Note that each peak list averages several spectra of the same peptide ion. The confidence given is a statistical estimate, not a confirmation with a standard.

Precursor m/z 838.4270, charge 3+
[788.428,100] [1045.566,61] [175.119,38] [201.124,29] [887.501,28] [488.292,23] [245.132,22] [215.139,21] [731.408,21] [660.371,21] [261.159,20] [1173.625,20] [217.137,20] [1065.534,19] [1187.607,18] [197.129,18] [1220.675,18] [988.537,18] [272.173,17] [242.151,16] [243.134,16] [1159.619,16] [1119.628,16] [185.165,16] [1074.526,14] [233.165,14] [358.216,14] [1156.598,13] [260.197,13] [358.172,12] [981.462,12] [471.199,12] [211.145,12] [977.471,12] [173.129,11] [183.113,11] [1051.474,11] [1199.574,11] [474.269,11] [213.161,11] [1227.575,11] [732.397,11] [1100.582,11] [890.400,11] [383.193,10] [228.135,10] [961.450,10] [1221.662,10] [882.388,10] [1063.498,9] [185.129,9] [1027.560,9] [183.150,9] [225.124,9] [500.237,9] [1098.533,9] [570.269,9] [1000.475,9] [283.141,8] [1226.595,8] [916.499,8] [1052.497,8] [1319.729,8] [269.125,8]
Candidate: EVN(deam)GKPC(cam)NVVELQGTVGASVAIDR (85%) / EVNGKPC(cam)N(deam)VVELQGTVGASVAIDR (15%)
Modifications: deamidation on N3 and carbamidomethylation on C7
Monoisotopic mass: 2512.2592 Da
Share of listed intensity explained: 52%
Backbone bonds with an ion: 12 of 23
Organism: Escherichia coli
Stretches of unproven order: E1-V9, S19-V20, A21-D23
Interpreted peaks (top candidate): 788.428 [y8] | 1045.566 [y11] | 175.119 [y1] | 201.124 [a2] | 887.501 [y9] | 215.139 [internal-EL-28] | 731.408 [y7] | 660.371 [y6] | 1173.625 [y12] | 988.537 [y10] | 242.151 [internal-LQ] | 243.134 [internal-EL] | 1156.598 [y12-17] | 981.462 [b9-18] | 471.199 [internal-PC(cam)NV] | 1199.574 [a11] | 474.269 [y4] | 1227.575 [b11] | 228.135 [internal-VGA] | 882.388 [b8-18] | 185.129 [internal-AI] | 1027.560 [y11-18] | 225.124 [internal-EL-18] | 500.237 [b9^2] | 1098.533 [b10] | 570.269 [internal-PC(cam)NVV]

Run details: The biological source of the sample is Escherichia coli. Ion dissociation was performed by HCD.